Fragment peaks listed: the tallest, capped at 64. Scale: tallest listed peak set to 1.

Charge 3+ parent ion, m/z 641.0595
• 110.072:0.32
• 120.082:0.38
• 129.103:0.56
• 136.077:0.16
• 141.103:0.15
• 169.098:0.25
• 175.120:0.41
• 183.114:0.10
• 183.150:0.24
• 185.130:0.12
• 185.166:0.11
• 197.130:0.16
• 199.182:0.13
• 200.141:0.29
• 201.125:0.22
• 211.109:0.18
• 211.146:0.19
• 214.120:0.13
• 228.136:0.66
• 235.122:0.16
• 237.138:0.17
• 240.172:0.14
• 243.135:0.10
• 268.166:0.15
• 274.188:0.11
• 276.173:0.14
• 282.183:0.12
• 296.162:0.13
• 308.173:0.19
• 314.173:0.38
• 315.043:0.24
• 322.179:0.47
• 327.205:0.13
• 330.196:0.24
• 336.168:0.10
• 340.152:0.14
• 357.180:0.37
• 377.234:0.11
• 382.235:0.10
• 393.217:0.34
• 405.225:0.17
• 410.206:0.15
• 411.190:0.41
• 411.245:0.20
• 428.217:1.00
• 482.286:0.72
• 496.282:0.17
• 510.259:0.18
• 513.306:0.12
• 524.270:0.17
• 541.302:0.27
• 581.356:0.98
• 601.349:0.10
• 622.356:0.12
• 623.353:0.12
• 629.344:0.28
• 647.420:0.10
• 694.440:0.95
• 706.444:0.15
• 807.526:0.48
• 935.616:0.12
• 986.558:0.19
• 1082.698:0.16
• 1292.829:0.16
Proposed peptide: [Gln->pyro-Glu]-QLPAVHPIFKLLVAHVR [99%]
Theoretical neutral mass: 1920.1462 Da | Precursor mass error: +5.5 ppm | Backbone bonds with an ion: 12 of 16 | Measured neutral mass: 1920.157 Da
Fragment matches:
- 110.072: imm H
- 120.082: imm F
- 175.120: y1
- 197.130: a2
- 268.166: internal PAV
- 274.188: y2
- 282.183: internal LPA
- 308.173: internal AVH
- 322.179: b3
- 393.217: b4
- 405.225: internal PAVH
- 411.245: y3
- 482.286: y4
- 581.356: y5
- 601.349: a6
- 629.344: b6
- 694.440: y6
- 807.526: y7
- 935.616: y8
- 986.558: b9
- 1082.698: y9
- 1292.829: y11

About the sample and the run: The origin of the sample is Homo sapiens. Cleaved with trypsin. The fragments were produced by HCD.